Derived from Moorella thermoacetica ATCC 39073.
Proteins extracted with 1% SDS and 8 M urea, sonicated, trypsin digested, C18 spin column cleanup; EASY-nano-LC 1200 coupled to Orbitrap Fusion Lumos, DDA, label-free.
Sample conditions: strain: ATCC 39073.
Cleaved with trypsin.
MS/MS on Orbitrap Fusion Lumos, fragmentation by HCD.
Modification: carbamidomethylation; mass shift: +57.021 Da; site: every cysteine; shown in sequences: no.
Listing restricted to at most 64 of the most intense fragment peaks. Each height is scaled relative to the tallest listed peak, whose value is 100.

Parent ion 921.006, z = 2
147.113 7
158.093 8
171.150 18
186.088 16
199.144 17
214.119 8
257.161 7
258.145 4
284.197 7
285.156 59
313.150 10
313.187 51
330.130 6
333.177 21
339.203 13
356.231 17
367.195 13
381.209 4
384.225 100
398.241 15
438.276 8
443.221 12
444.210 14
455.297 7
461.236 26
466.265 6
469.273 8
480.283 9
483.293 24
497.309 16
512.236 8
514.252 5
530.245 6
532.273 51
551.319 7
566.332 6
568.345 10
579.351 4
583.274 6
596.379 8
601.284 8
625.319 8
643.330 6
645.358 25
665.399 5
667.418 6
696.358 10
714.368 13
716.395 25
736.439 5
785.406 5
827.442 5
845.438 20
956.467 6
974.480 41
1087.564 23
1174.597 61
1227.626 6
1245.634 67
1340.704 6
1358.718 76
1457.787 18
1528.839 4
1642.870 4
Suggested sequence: VVNAVLASIEEALAQGEK
Estimated probability: 0.99
Monoisotopic mass: 1839.9942 Da
Explained intensity: 83%
Bond coverage: 15 of 17
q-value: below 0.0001
Precursor neutral mass: 1839.997 Da
What each peak is:
147.113 7 y_1
158.093 8 internal NA-CO
171.150 18 a_2
186.088 16 internal NA
199.144 17 b_2
214.119 8 internal VN
257.161 7 unassigned
258.145 4 y_2-H2O
284.197 7 internal AVL
285.156 59 internal VNA
313.150 10 unassigned
313.187 51 b_3
330.130 6 internal EEA
333.177 21 y_3
339.203 13 unassigned
356.231 17 a_4
367.195 13 b_4-NH3
381.209 4 unassigned
384.225 100 b_4
398.241 15 internal NAVL
438.276 8 unassigned
443.221 12 y_4-H2O
444.210 14 y_4-NH3
455.297 7 a_5
461.236 26 y_4
466.265 6 b_5-NH3
469.273 8 unassigned
480.283 9 unassigned
483.293 24 b_5
497.309 16 unassigned
512.236 8 unassigned
514.252 5 unassigned
530.245 6 unassigned
532.273 51 y_5
551.319 7 unassigned
566.332 6 unassigned
568.345 10 unassigned
579.351 4 b_6-NH3
583.274 6 unassigned
596.379 8 b_6
601.284 8 unassigned
625.319 8 unassigned
643.330 6 unassigned
645.358 25 y_6
665.399 5 unassigned
667.418 6 b_7
696.358 10 unassigned
714.368 13 unassigned
716.395 25 y_7
736.439 5 b_8-H2O
785.406 5 unassigned
827.442 5 unassigned
845.438 20 y_8
956.467 6 y_9-H2O
974.480 41 y_9
1087.564 23 y_10
1174.597 61 y_11
1227.626 6 y_12-H2O
1245.634 67 y_12
1340.704 6 y_13-H2O
1358.718 76 y_13
1457.787 18 y_14
1528.839 4 unassigned
1642.870 4 y_16